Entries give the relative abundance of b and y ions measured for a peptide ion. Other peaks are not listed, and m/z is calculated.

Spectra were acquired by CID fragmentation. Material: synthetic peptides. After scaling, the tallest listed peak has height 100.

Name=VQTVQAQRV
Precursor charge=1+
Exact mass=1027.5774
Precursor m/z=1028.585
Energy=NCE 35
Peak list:
peak 473.283 / 2 [y4]
peak 601.342 / 2 [y5]
peak 627.346 / 2 [b6]
peak 700.410 / 2 [y6]
peak 801.458 / 2 [y7]
peak 911.506 / 12 [b8]
peak 929.516 / 100 [y8]

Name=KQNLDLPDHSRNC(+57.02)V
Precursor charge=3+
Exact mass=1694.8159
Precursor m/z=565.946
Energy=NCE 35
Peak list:
peak 257.161 / 1 [b2]
peak 386.680 / 14 [y6²⁺]
peak 444.193 / 4 [y7²⁺]
peak 484.288 / 7 [b4]
peak 492.719 / 14 [y8²⁺]
peak 531.272 / 7 [b9²⁺]
peak 548.261 / 12 [y4]
peak 549.261 / 100 [y9²⁺]
peak 599.315 / 45 [b5]
peak 606.775 / 4 [y10²⁺]
peak 635.293 / 12 [y5]
peak 652.839 / 1 [b11²⁺]
peak 663.317 / 4 [y11²⁺]
peak 709.860 / 1 [b12²⁺]
peak 712.399 / 8 [b6]
peak 720.338 / 21 [y12²⁺]
peak 772.352 / 6 [y6]
peak 784.368 / 30 [y13²⁺]
peak 789.876 / 5 [b13²⁺]
peak 887.379 / 3 [y7]
peak 924.479 / 5 [b8]
peak 984.432 / 7 [y8]
peak 1097.516 / 1 [y9]

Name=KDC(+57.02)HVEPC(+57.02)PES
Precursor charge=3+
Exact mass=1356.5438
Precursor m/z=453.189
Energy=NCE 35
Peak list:
peak 320.647 / 2 [b5²⁺]
peak 332.145 / 3 [y3]
peak 385.169 / 10 [b6²⁺]
peak 433.695 / 3 [b7²⁺]
peak 513.710 / 46 [b8²⁺]
peak 541.219 / 4 [b4]
peak 562.237 / 3 [b9²⁺]
peak 615.232 / 3 [y10²⁺]
peak 626.758 / 100 [b10²⁺]

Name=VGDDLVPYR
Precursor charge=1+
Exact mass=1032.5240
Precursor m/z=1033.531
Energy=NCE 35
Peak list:
peak 435.235 / 33 [y3]
peak 500.235 / 14 [b5]
peak 534.303 / 27 [y4]
peak 599.304 / 100 [b6]
peak 696.356 / 3 [b7]
peak 762.414 / 1 [y6]
peak 859.420 / 35 [b8]
peak 934.463 / 2 [y8]

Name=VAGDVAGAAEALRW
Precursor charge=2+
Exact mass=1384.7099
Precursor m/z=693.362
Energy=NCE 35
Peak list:
peak 343.161 / 10 [b4]
peak 361.198 / 23 [y2]
peak 442.230 / 12 [b5]
peak 474.282 / 10 [y3]
peak 513.267 / 16 [b6]
peak 545.319 / 16 [y4]
peak 570.288 / 5 [b7]
peak 591.317 / 100 [b13²⁺]
peak 608.309 / 1 [y12²⁺]
peak 641.325 / 12 [b8]
peak 643.828 / 1 [y13²⁺]
peak 674.362 / 16 [y5]
peak 712.362 / 10 [b9]
peak 745.399 / 28 [y6]
peak 816.436 / 11 [y7]
peak 841.405 / 10 [b10]
peak 873.458 / 54 [y8]
peak 912.442 / 9 [b11]
peak 944.495 / 49 [y9]
peak 1025.526 / 22 [b12]
peak 1043.563 / 9 [y10]
peak 1158.590 / 1 [y11]
peak 1181.627 / 10 [b13]
peak 1215.612 / 6 [y12]

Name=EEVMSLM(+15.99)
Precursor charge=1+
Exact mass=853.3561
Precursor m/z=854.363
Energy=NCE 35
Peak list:
peak 259.092 / 2 [b2]
peak 279.137 / 9 [y2]
peak 358.161 / 7 [b3]
peak 366.169 / 27 [y3]
peak 489.201 / 6 [b4]
peak 497.210 / 45 [y4]
peak 576.233 / 14 [b5]
peak 596.278 / 34 [y5]
peak 689.317 / 100 [b6]
peak 725.321 / 5 [y6]

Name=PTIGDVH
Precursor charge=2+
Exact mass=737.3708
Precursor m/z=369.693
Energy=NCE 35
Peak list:
peak 156.077 / 23 [y1]
peak 199.108 / 32 [b2]
peak 255.145 / 100 [y2]
peak 312.192 / 7 [b3]
peak 321.166 / 1 [y6²⁺]
peak 370.172 / 1 [y3]
peak 427.194 / 25 [y4]
peak 484.240 / 95 [b5]
peak 540.278 / 74 [y5]
peak 583.309 / 6 [b6]
peak 641.325 / 22 [y6]

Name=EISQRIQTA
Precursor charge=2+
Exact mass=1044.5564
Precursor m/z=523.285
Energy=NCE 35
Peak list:
peak 191.103 / 11 [y2]
peak 243.134 / 2 [b2]
peak 319.161 / 7 [y3]
peak 330.166 / 4 [b3]
peak 364.208 / 1 [b6²⁺]
peak 402.222 / 1 [y7²⁺]
peak 428.238 / 12 [b7²⁺]
peak 432.245 / 4 [y4]
peak 458.225 / 10 [b4]
peak 458.764 / 3 [y8²⁺]
peak 478.762 / 100 [b8²⁺]
peak 588.346 / 9 [y5]
peak 614.326 / 7 [b5]
peak 716.405 / 12 [y6]
peak 727.410 / 15 [b6]
peak 803.437 / 1 [y7]
peak 855.468 / 26 [b7]
peak 956.516 / 2 [b8]

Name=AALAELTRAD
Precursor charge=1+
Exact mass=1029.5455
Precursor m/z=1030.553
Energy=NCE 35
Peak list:
peak 327.203 / 1 [b4]
peak 361.183 / 2 [y3]
peak 456.245 / 7 [b5]
peak 462.231 / 2 [y4]
peak 569.329 / 7 [b6]
peak 575.315 / 26 [y5]
peak 670.377 / 6 [b7]
peak 704.357 / 4 [y6]
peak 775.394 / 6 [y7]
peak 826.478 / 99 [b8]
peak 888.479 / 8 [y8]
peak 897.515 / 100 [b9]
peak 959.516 / 2 [y9]

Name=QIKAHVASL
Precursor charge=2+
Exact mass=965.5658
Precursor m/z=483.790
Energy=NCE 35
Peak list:
peak 219.134 / 70 [y2]
peak 242.150 / 15 [b2]
peak 290.171 / 25 [y3]
peak 339.208 / 5 [b6²⁺]
peak 370.245 / 10 [b3]
peak 374.727 / 60 [b7²⁺]
peak 389.239 / 40 [y4]
peak 418.243 / 100 [b8²⁺]
peak 419.761 / 15 [y8²⁺]
peak 441.282 / 10 [b4]
peak 526.298 / 10 [y5]
peak 578.341 / 15 [b5]
peak 597.336 / 15 [y6]
peak 677.409 / 30 [b6]
peak 725.430 / 50 [y7]
peak 748.446 / 35 [b7]
peak 835.478 / 5 [b8]

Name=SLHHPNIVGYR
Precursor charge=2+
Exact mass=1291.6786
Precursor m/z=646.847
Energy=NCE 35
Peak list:
peak 338.182 / 17 [y2]
peak 395.204 / 3 [y3]
peak 409.730 / 2 [y7²⁺]
peak 475.241 / 25 [b4]
peak 478.259 / 14 [y8²⁺]
peak 494.272 / 3 [y4]
peak 546.789 / 44 [y9²⁺]
peak 572.294 / 2 [b5]
peak 603.331 / 2 [y10²⁺]
peak 607.356 / 2 [y5]
peak 721.399 / 4 [y6]
peak 799.421 / 2 [b7]
peak 818.452 / 100 [y7]
peak 898.489 / 3 [b8]
peak 955.511 / 37 [y8]
peak 1092.570 / 2 [y9]
peak 1118.574 / 1 [b10]

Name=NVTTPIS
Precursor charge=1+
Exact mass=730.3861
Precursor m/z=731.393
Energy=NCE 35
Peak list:
peak 214.119 / 5 [b2]
peak 315.166 / 1 [b3]
peak 316.187 / 100 [y3]
peak 416.214 / 37 [b4]
peak 417.234 / 19 [y4]
peak 513.267 / 2 [b5]
peak 518.282 / 21 [y5]
peak 617.350 / 2 [y6]
peak 626.351 / 38 [b6]

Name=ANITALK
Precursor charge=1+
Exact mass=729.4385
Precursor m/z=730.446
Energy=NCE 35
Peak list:
peak 260.197 / 17 [y2]
peak 299.171 / 12 [b3]
peak 331.234 / 36 [y3]
peak 400.219 / 18 [b4]
peak 432.282 / 57 [y4]
peak 471.256 / 100 [b5]
peak 545.366 / 27 [y5]
peak 584.340 / 93 [b6]
peak 659.409 / 6 [y6]